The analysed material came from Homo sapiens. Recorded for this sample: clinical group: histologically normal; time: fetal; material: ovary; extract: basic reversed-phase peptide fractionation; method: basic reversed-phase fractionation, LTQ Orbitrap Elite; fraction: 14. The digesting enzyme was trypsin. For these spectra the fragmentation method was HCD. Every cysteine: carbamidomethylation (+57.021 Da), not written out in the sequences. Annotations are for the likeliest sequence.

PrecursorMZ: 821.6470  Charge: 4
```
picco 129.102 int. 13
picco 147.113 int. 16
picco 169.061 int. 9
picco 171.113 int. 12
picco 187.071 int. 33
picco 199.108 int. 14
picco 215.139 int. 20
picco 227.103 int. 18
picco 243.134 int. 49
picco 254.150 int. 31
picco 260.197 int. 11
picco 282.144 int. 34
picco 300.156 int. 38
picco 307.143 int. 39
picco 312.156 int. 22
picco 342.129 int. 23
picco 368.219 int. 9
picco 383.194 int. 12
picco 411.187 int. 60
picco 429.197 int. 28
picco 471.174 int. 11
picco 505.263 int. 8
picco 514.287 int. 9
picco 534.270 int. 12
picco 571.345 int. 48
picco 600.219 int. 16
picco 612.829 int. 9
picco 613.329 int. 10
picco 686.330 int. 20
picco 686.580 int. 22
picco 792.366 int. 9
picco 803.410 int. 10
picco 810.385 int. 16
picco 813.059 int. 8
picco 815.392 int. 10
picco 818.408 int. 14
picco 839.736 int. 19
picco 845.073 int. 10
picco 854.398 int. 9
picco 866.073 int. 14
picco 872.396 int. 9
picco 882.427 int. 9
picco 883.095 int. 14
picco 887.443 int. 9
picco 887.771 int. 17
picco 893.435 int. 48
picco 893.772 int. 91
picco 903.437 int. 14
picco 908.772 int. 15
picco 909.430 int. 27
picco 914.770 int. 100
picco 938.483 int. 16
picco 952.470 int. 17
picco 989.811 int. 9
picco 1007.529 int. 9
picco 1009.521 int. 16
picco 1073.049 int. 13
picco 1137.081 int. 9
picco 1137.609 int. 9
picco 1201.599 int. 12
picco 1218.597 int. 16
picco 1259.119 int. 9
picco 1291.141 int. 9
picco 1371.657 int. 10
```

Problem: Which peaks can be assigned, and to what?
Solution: 147.113: y1, 307.143: y2, 534.270: y4, 810.385: y6, 938.483: y7, 1009.521: y8, 505.263: y8^2, 1137.609: y9, 612.829: y10^2, 815.392: y13^2, 1007.529: y16^2, 882.427: y21^3, 1371.657: y22^2, 914.770: y22^3, 952.470: y23^3, 187.071: b2, 300.156: b3, 429.197: b4, 129.102: y1-H2O, 792.366: y6-H2O, 169.061: b2-H2O, 282.144: b3-H2O, 411.187: b4-H2O, 342.129: internal PED, 471.174: internal PEDE, 600.219: internal PEDEE, 613.329: y10^2 13C

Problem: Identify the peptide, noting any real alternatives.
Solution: EGLELPEDEEEKKKM(ox)EESKAKFENLCK 99%

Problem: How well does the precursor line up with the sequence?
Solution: Calc. m/z 821.6482, error -1.4 ppm.

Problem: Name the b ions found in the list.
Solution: b2, b3 and b4.

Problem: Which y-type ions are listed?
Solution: y1, y2, y4, y6, y7, y8, y9, y10, y13, y16, y21, y22 and y23.